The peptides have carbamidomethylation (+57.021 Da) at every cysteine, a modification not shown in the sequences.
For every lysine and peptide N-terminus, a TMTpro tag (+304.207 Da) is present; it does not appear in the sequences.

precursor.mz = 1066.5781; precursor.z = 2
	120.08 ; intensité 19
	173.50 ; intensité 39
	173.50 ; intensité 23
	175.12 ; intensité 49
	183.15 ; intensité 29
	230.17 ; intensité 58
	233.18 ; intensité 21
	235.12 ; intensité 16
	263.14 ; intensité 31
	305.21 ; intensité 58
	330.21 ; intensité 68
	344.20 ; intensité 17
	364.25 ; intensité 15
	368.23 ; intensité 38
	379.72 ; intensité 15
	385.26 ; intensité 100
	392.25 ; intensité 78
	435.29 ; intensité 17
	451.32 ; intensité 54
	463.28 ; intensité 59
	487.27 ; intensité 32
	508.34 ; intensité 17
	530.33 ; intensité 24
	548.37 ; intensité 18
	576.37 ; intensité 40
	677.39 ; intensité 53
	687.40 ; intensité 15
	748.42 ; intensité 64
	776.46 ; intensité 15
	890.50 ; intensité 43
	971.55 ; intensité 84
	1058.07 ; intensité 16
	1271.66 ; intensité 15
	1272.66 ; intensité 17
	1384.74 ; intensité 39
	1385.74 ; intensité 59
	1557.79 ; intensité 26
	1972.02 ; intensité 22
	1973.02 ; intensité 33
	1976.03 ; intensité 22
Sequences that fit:
1. SALGDLANDSSLGLEPLR: 90%
Modifications: only the fixed ones; Mass error: -1.4 ppm; Bond coverage: 8 of 17; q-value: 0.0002
Annotation:
ion	m/z
y1	175.12
cleaved tag	305.21
a1	364.25
y3-NH3	368.23
y3	385.26
b1	392.25
a2	435.29
b2	463.28
a3	548.37
b3	576.37
b5	748.42
y9	971.55
p-NH3++	1058.07
y12	1271.66
y12 isotope	1272.66
y13	1384.74
y13 isotope	1385.74

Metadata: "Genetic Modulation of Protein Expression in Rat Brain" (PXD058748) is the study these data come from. This one is from Rattus norvegicus. Experimental condition: material: whole brain. Proteolysis: trypsin. For these measurements the instrument was Orbitrap Fusion and fragmentation was done by HCD.